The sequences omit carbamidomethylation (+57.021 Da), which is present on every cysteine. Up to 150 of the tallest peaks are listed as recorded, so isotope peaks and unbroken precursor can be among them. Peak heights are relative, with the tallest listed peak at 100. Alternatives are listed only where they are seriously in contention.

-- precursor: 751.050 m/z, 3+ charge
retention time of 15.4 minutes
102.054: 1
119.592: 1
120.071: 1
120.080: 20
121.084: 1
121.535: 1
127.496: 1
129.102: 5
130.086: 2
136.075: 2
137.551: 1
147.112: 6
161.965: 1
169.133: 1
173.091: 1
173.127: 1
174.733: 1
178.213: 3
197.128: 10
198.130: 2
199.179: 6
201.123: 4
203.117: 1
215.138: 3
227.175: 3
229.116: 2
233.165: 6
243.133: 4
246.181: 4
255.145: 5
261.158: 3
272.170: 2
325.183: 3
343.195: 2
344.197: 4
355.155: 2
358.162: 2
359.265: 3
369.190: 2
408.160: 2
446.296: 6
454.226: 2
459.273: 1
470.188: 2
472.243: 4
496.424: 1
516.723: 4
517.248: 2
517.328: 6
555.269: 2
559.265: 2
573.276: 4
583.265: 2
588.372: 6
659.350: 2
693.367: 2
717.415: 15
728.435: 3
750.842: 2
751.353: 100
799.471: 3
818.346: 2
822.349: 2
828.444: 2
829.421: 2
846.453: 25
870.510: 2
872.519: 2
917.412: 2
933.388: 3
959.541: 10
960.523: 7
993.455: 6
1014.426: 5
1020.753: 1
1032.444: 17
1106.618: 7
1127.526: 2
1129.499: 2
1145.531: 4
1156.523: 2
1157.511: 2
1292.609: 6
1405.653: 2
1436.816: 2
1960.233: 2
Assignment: VDKETNTEDLFLEEAASLVK
Est. probability: 99%
Modified residues: none; Elemental formula: C98H159N23O37; Bond coverage: 14 of 19; Residues the ladder does not order: V1-K3, T5-E8
Peak identities:
846.453	y8
120.080	imm. F
1032.444	b9
717.415	y7
959.541	y9
1106.618	y10
446.296	y4
588.372	y6
517.328	y5
233.165	int LF-CO
1292.609	b11
147.112	y1
1014.426	b9-H2O
129.102	y1-H2O
1145.531	b10
201.123	int SL
516.723	b9(2+)
243.133	int LE
573.276	b10(2+)
472.243	b4
246.181	y2
215.138	y4-NH3(2+)
359.265	y3
325.183	b3-H2O
261.158	int LF
130.086	y1-NH3
1127.526	b10-H2O
343.195	b3
659.350	y12-NH3(2+)
917.412	b8
555.269	b5-H2O
454.226	b4-H2O
828.444	y8-H2O
358.162	int EDL
829.421	y8-NH3
229.116	int DL
102.054	imm. E
173.127	int SL-CO
121.084	imm. F 13C

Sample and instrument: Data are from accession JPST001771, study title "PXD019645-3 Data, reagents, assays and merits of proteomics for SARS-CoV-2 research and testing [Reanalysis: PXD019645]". Conditions of this sample: material: cells. The proteins underwent trypsin digestion. Tandem mass spectra were obtained on Orbitrap Fusion Lumos.